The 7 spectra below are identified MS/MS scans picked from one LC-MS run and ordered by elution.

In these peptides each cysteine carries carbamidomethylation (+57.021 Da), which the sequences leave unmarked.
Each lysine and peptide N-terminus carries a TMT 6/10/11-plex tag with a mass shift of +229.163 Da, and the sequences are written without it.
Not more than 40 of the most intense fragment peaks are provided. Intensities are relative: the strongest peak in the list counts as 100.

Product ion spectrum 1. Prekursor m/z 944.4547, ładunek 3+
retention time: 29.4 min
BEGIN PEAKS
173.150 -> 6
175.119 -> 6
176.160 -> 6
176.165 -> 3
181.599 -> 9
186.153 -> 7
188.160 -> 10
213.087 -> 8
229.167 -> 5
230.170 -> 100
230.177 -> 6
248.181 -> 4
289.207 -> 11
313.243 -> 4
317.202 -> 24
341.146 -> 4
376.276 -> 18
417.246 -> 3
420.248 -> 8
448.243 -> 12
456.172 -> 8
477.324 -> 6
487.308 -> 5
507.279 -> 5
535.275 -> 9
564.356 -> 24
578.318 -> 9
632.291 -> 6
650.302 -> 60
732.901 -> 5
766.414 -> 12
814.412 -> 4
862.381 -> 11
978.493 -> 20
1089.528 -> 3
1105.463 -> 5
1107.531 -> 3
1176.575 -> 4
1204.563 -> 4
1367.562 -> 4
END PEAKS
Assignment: SMSDPDQDFDKEPDSDSTK (0.99)
Formula: C110[13C]12H190N25[15N]3O46S; Monoisotopic mass: 2830.3423 Da; Cleavages seen: 13 of 18; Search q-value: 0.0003
Peaks accounted for:
BEGIN PEAKS
173.150 -> 6 [?]
175.119 -> 6 [?]
176.160 -> 6 [?]
176.165 -> 3 [?]
181.599 -> 9 [?]
186.153 -> 7 [?]
188.160 -> 10 [?]
213.087 -> 8 [internal DP]
229.167 -> 5 [?]
230.170 -> 100 [whole tag]
230.177 -> 6 [?]
248.181 -> 4 [?]
289.207 -> 11 [a1]
313.243 -> 4 [?]
317.202 -> 24 [b1]
341.146 -> 4 [internal PDQ]
376.276 -> 18 [y1]
417.246 -> 3 [?]
420.248 -> 8 [a2]
448.243 -> 12 [b2]
456.172 -> 8 [internal DPDQ]
477.324 -> 6 [y2]
487.308 -> 5 [internal KE]
507.279 -> 5 [a3]
535.275 -> 9 [b3]
564.356 -> 24 [y3]
578.318 -> 9 [?]
632.291 -> 6 [b4-H2O]
650.302 -> 60 [b4]
732.901 -> 5 [y9(2+)]
766.414 -> 12 [y5]
814.412 -> 4 [?]
862.381 -> 11 [b6]
978.493 -> 20 [y7]
1089.528 -> 3 [y8-H2O]
1105.463 -> 5 [b8]
1107.531 -> 3 [y8]
1176.575 -> 4 [?]
1204.563 -> 4 [?]
1367.562 -> 4 [b10]
END PEAKS

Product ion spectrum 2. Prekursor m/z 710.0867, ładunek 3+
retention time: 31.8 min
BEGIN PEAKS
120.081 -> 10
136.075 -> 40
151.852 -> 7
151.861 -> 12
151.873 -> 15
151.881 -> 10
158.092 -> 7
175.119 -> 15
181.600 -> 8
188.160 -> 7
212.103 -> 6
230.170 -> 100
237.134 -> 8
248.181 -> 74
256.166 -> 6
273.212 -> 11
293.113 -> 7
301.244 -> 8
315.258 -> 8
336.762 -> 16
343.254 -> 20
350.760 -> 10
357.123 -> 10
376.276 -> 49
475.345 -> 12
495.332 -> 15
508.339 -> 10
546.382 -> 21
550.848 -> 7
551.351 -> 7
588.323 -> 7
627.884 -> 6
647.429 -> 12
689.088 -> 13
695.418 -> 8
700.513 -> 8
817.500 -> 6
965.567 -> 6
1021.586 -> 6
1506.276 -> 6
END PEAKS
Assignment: LKPM[+15.9949]YGPGYTGLK (0.99)
Formula: C91[13C]12H165N18[15N]3O24S; Monoisotopic mass: 2127.2371 Da; Cleavages seen: 6 of 12; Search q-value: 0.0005
Peaks accounted for:
BEGIN PEAKS
120.081 -> 10 [?]
136.075 -> 40 [imm Y]
151.852 -> 7 [?]
151.861 -> 12 [?]
151.873 -> 15 [?]
151.881 -> 10 [?]
158.092 -> 7 [?]
175.119 -> 15 [?]
181.600 -> 8 [?]
188.160 -> 7 [?]
212.103 -> 6 [internal GPG]
230.170 -> 100 [whole tag]
237.134 -> 8 [?]
248.181 -> 74 [?]
256.166 -> 6 [?]
273.212 -> 11 [?]
293.113 -> 7 [?]
301.244 -> 8 [?]
315.258 -> 8 [a1]
336.762 -> 16 [?]
343.254 -> 20 [b1]
350.760 -> 10 [b2(2+)]
357.123 -> 10 [?]
376.276 -> 49 [y1]
475.345 -> 12 [?]
495.332 -> 15 [?]
508.339 -> 10 [?]
546.382 -> 21 [y3]
550.848 -> 7 [?]
551.351 -> 7 [?]
588.323 -> 7 [?]
627.884 -> 6 [?]
647.429 -> 12 [y4]
689.088 -> 13 [?]
695.418 -> 8 [?]
700.513 -> 8 [b2]
817.500 -> 6 [?]
965.567 -> 6 [?]
1021.586 -> 6 [y8]
1506.276 -> 6 [?]
END PEAKS

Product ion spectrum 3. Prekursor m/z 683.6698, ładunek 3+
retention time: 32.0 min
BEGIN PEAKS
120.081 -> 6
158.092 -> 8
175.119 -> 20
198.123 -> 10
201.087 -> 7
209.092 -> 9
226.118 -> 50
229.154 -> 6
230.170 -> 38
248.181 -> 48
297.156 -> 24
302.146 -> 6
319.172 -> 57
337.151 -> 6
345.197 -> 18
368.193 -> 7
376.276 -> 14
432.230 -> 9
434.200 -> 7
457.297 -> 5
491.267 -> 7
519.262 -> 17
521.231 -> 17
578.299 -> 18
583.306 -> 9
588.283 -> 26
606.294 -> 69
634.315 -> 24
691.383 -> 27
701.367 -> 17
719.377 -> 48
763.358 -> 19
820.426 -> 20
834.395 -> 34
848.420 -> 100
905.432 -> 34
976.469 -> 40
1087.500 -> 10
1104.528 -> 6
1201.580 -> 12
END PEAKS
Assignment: DSSSLEPQAAAELSDSGR (0.99)
Formula: C80[13C]4H138N23[15N]O35; Monoisotopic mass: 2047.9861 Da; Cleavages seen: 16 of 17; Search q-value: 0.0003
Peaks accounted for:
BEGIN PEAKS
120.081 -> 6 [?]
158.092 -> 8 [y1-NH3]
175.119 -> 20 [y1]
198.123 -> 10 [internal PQ-CO]
201.087 -> 7 [internal AE]
209.092 -> 9 [y4-NH3(2+)]
226.118 -> 50 [internal PQ]
229.154 -> 6 [?]
230.170 -> 38 [whole tag]
248.181 -> 48 [?]
297.156 -> 24 [internal PQA]
302.146 -> 6 [y3-NH3]
319.172 -> 57 [y3]
337.151 -> 6 [?]
345.197 -> 18 [b1]
368.193 -> 7 [internal PQAA]
376.276 -> 14 [?]
432.230 -> 9 [b2]
434.200 -> 7 [y4]
457.297 -> 5 [?]
491.267 -> 7 [a3]
519.262 -> 17 [b3]
521.231 -> 17 [y5]
578.299 -> 18 [a4]
583.306 -> 9 [?]
588.283 -> 26 [b4-H2O]
606.294 -> 69 [b4]
634.315 -> 24 [y6]
691.383 -> 27 [a5]
701.367 -> 17 [b5-H2O]
719.377 -> 48 [b5]
763.358 -> 19 [y7]
820.426 -> 20 [a6]
834.395 -> 34 [y8]
848.420 -> 100 [b6]
905.432 -> 34 [y9]
976.469 -> 40 [y10]
1087.500 -> 10 [y11-NH3]
1104.528 -> 6 [y11]
1201.580 -> 12 [y12]
END PEAKS

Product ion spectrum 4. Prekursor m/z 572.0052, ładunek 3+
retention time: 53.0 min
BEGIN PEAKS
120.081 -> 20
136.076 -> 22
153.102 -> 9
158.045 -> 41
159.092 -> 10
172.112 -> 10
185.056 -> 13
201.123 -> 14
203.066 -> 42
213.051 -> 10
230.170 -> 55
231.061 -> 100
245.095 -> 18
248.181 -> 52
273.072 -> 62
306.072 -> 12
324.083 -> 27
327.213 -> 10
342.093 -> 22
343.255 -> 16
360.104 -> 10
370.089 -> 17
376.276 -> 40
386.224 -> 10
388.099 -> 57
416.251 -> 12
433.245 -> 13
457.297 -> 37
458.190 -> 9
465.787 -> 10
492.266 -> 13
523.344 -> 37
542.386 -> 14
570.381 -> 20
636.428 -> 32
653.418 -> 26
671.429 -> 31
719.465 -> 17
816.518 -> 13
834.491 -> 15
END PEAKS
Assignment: LNITYPM[+15.9949]LFK (0.99)
Formula: C76[13C]8H134N14[15N]2O19S; Monoisotopic mass: 1712.9941 Da; Cleavages seen: 8 of 9; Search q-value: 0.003
Peaks accounted for:
BEGIN PEAKS
120.081 -> 20 [imm F]
136.076 -> 22 [imm Y]
153.102 -> 9 [?]
158.045 -> 41 [?]
159.092 -> 10 [?]
172.112 -> 10 [?]
185.056 -> 13 [?]
201.123 -> 14 [?]
203.066 -> 42 [?]
213.051 -> 10 [?]
230.170 -> 55 [whole tag]
231.061 -> 100 [?]
245.095 -> 18 [?]
248.181 -> 52 [?]
273.072 -> 62 [?]
306.072 -> 12 [?]
324.083 -> 27 [?]
327.213 -> 10 [?]
342.093 -> 22 [?]
343.255 -> 16 [b1]
360.104 -> 10 [?]
370.089 -> 17 [?]
376.276 -> 40 [y1]
386.224 -> 10 [?]
388.099 -> 57 [?]
416.251 -> 12 [?]
433.245 -> 13 [?]
457.297 -> 37 [b2]
458.190 -> 9 [?]
465.787 -> 10 [?]
492.266 -> 13 [?]
523.344 -> 37 [y2]
542.386 -> 14 [a3]
570.381 -> 20 [b3]
636.428 -> 32 [y3]
653.418 -> 26 [b4-H2O]
671.429 -> 31 [b4]
719.465 -> 17 [y4-CH4SO]
816.518 -> 13 [y5-CH4SO]
834.491 -> 15 [b5]
END PEAKS

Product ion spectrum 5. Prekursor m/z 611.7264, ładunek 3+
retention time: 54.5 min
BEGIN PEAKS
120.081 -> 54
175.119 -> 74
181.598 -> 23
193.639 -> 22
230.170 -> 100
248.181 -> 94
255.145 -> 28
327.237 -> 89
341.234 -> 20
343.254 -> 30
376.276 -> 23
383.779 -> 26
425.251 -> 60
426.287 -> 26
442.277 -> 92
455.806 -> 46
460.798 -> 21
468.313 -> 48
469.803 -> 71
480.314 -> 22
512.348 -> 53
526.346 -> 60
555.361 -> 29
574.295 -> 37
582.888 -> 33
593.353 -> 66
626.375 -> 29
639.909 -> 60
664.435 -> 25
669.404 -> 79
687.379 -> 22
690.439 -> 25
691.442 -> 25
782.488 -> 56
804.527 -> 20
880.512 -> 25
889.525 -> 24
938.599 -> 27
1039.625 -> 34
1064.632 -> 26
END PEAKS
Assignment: RVPVLGSLLNLPGIR (0.99)
Formula: C81[13C]4H150N23[15N]O20; Monoisotopic mass: 1832.1563 Da; Cleavages seen: 10 of 14; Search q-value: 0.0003
Peaks accounted for:
BEGIN PEAKS
120.081 -> 54 [?]
175.119 -> 74 [y1]
181.598 -> 23 [?]
193.639 -> 22 [b1(2+)]
230.170 -> 100 [whole tag]
248.181 -> 94 [?]
255.145 -> 28 [?]
327.237 -> 89 [?]
341.234 -> 20 [b4(2+)]
343.254 -> 30 [?]
376.276 -> 23 [?]
383.779 -> 26 [?]
425.251 -> 60 [y4-NH3]
426.287 -> 26 [b6(2+)]
442.277 -> 92 [y4]
455.806 -> 46 [?]
460.798 -> 21 [b7-H2O(2+)]
468.313 -> 48 [b2-NH3]
469.803 -> 71 [b7(2+)]
480.314 -> 22 [?]
512.348 -> 53 [?]
526.346 -> 60 [b8(2+)]
555.361 -> 29 [y5]
574.295 -> 37 [?]
582.888 -> 33 [b9(2+)]
593.353 -> 66 [?]
626.375 -> 29 [?]
639.909 -> 60 [b10(2+)]
664.435 -> 25 [b4-NH3]
669.404 -> 79 [y6]
687.379 -> 22 [?]
690.439 -> 25 [?]
691.442 -> 25 [?]
782.488 -> 56 [y7]
804.527 -> 20 [?]
880.512 -> 25 [?]
889.525 -> 24 [?]
938.599 -> 27 [b7]
1039.625 -> 34 [y10]
1064.632 -> 26 [?]
END PEAKS

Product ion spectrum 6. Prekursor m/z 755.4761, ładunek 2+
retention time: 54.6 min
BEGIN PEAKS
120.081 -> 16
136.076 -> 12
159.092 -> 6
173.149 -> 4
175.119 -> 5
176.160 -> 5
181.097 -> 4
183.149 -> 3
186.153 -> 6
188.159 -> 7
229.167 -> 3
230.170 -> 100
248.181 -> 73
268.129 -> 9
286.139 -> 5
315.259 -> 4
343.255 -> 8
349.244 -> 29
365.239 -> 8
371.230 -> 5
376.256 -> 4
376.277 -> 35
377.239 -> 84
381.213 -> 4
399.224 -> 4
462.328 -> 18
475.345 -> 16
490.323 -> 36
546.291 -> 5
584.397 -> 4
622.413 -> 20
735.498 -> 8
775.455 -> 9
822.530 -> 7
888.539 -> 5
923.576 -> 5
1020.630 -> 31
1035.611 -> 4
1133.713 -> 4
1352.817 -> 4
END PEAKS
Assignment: FIPTSIFVK (0.99)
Formula: C69[13C]8H122N12[15N]2O16; Monoisotopic mass: 1508.9372 Da; Cleavages seen: 8 of 8; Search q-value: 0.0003
Peaks accounted for:
BEGIN PEAKS
120.081 -> 16 [imm F]
136.076 -> 12 [?]
159.092 -> 6 [?]
173.149 -> 4 [?]
175.119 -> 5 [?]
176.160 -> 5 [?]
181.097 -> 4 [?]
183.149 -> 3 [?]
186.153 -> 6 [?]
188.159 -> 7 [?]
229.167 -> 3 [?]
230.170 -> 100 [whole tag]
248.181 -> 73 [?]
268.129 -> 9 [internal PTS-H2O]
286.139 -> 5 [internal PTS]
315.259 -> 4 [?]
343.255 -> 8 [?]
349.244 -> 29 [a1]
365.239 -> 8 [?]
371.230 -> 5 [?]
376.256 -> 4 [?]
376.277 -> 35 [y1]
377.239 -> 84 [b1]
381.213 -> 4 [?]
399.224 -> 4 [internal IPTS]
462.328 -> 18 [a2]
475.345 -> 16 [y2]
490.323 -> 36 [b2]
546.291 -> 5 [internal PTSIF]
584.397 -> 4 [?]
622.413 -> 20 [y3]
735.498 -> 8 [y4]
775.455 -> 9 [b5]
822.530 -> 7 [y5]
888.539 -> 5 [b6]
923.576 -> 5 [y6]
1020.630 -> 31 [y7]
1035.611 -> 4 [b7]
1133.713 -> 4 [y8]
1352.817 -> 4 [?]
END PEAKS

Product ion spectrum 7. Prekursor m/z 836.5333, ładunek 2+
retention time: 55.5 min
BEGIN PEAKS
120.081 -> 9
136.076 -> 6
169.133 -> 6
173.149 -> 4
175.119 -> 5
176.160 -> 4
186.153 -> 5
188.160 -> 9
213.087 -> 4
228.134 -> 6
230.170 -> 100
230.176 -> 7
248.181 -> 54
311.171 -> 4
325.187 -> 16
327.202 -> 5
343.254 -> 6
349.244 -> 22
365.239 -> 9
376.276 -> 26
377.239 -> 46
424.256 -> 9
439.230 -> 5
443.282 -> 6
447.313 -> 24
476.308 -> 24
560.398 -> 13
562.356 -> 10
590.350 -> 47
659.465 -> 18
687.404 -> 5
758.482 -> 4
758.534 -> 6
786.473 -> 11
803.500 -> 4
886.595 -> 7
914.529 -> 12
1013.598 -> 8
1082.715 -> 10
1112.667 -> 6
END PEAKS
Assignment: FVNPVQVVLAK (0.99)
Formula: C74[13C]8H136N16[15N]2O18; Monoisotopic mass: 1671.0489 Da; Cleavages seen: 10 of 10; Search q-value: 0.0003
Peaks accounted for:
BEGIN PEAKS
120.081 -> 9 [imm F]
136.076 -> 6 [?]
169.133 -> 6 [?]
173.149 -> 4 [?]
175.119 -> 5 [?]
176.160 -> 4 [?]
186.153 -> 5 [?]
188.160 -> 9 [?]
213.087 -> 4 [?]
228.134 -> 6 [internal VQ]
230.170 -> 100 [whole tag]
230.176 -> 7 [?]
248.181 -> 54 [?]
311.171 -> 4 [internal VNP]
325.187 -> 16 [internal PVQ]
327.202 -> 5 [internal VQV]
343.254 -> 6 [?]
349.244 -> 22 [a1]
365.239 -> 9 [?]
376.276 -> 26 [y1]
377.239 -> 46 [b1]
424.256 -> 9 [internal PVQV]
439.230 -> 5 [internal NPVQ]
443.282 -> 6 [?]
447.313 -> 24 [y2]
476.308 -> 24 [b2]
560.398 -> 13 [y3]
562.356 -> 10 [a3]
590.350 -> 47 [b3]
659.465 -> 18 [y4]
687.404 -> 5 [b4]
758.482 -> 4 [a5]
758.534 -> 6 [y5]
786.473 -> 11 [b5]
803.500 -> 4 [?]
886.595 -> 7 [y6]
914.529 -> 12 [b6]
1013.598 -> 8 [b7]
1082.715 -> 10 [y8]
1112.667 -> 6 [b8]
END PEAKS

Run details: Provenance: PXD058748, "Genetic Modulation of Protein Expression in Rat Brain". Sample organism: Rattus norvegicus. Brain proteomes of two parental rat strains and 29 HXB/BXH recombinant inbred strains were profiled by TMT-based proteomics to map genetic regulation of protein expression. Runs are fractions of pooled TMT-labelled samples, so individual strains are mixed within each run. Experimental condition: material: whole brain. Digestion: trypsin. MS/MS on Orbitrap Fusion, fragmentation by HCD.